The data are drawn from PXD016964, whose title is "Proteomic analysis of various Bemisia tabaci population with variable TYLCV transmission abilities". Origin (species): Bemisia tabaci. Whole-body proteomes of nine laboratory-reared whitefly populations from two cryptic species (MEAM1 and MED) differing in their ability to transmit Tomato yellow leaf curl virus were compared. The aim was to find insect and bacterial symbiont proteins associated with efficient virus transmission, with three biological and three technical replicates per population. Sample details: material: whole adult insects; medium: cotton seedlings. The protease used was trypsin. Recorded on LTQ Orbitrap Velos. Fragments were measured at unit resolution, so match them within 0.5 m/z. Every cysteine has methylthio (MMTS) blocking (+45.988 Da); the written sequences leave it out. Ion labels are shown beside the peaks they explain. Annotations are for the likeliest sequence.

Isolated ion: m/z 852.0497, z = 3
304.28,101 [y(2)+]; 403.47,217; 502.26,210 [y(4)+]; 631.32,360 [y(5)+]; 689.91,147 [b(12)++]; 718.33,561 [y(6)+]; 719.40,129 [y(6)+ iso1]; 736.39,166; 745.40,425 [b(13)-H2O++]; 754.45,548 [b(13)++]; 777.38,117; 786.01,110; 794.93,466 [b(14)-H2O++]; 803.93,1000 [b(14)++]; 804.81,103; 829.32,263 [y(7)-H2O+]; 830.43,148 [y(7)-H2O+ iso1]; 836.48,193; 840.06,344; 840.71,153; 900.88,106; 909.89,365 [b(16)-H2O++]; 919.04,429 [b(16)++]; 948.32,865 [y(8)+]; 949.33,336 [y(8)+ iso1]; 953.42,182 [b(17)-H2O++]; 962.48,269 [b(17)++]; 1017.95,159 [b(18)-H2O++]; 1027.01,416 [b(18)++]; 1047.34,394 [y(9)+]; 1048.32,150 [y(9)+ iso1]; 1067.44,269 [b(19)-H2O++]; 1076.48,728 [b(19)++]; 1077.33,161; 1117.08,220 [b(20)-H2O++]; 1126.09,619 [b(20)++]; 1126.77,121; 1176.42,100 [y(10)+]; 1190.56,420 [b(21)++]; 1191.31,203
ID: RQTDQSETSEDTEVTESEVVER, 0.90
Calculated monoisotopic mass: 2553.1314 Da; Share of listed intensity explained: 84%; Bond coverage: 9 of 21; Protein: Titin (BEMITA_LOCUS3582, A0A9P0FZT2); Organism: Bemisia tabaci; Residues whose order the peaks leave open: R1-T12, T15-E16